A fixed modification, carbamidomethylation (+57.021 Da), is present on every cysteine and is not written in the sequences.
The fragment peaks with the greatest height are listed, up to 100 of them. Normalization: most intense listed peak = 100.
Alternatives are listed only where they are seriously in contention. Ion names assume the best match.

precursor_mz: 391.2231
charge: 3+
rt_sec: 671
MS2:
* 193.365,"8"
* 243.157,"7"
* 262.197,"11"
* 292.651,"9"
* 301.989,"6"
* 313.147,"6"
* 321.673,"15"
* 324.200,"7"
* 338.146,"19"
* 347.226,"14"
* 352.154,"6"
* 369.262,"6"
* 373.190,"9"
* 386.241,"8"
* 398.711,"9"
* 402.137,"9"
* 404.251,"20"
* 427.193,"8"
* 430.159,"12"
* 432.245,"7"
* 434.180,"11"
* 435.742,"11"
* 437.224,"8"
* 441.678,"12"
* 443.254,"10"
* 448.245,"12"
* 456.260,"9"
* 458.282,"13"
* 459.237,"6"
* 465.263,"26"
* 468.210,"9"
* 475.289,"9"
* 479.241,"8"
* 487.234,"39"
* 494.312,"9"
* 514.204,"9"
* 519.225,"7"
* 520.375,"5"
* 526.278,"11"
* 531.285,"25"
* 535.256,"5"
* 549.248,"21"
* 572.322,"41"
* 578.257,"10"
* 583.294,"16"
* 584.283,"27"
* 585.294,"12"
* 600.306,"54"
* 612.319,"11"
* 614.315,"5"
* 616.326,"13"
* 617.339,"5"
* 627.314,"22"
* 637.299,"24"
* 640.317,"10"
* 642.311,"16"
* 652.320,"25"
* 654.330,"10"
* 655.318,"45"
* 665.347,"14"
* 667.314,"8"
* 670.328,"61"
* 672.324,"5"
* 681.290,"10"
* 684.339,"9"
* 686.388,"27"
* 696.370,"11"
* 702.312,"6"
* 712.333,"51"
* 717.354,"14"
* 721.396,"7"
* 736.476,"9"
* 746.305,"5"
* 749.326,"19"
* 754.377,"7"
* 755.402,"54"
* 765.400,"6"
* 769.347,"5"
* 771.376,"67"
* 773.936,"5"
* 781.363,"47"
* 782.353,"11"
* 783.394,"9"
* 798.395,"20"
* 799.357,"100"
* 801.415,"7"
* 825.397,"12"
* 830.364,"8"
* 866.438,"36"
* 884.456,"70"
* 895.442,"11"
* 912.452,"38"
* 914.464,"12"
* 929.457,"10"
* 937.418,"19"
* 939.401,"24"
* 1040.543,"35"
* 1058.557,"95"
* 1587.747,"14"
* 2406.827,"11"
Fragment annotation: 347.226 is y3, 386.241 is y4-H2O, 404.251 is y4, 456.260 is y9-H2O^2, 465.263 is y9^2, 475.289 is y5, 583.294 is b5-NH3, 600.306 is b5, 686.388 is y7, 884.456 is a9, 895.442 is b9-NH3, 912.452 is b9, 1040.543 is y10-H2O, 1058.557 is y10
Ranking:
1) IESRNPAGSIK 0.90
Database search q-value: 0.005
Precursor neutral mass: 1170.647 Da

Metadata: The protease used was trypsin. The mass spectrometer used for acquisition was timsTOF Pro.